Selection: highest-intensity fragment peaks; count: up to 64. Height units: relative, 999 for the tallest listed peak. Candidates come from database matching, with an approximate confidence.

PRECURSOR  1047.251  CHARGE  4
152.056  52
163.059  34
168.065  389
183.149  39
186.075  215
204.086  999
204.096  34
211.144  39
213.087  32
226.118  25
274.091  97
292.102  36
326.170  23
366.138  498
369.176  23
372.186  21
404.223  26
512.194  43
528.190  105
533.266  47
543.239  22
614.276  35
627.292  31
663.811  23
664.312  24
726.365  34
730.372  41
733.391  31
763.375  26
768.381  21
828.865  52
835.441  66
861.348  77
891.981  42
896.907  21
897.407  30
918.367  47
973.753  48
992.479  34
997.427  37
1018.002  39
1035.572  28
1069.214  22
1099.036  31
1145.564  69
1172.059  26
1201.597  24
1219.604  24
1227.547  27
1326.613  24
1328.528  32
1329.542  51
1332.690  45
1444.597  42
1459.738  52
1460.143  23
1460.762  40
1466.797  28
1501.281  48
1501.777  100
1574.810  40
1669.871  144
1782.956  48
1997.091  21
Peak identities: no assignments
Shortlist: no confident match

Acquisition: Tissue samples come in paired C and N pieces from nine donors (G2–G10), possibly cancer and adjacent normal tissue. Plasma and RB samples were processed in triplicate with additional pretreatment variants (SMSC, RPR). The peptides come from proteins digested with trypsin. Dissociation method: HCD.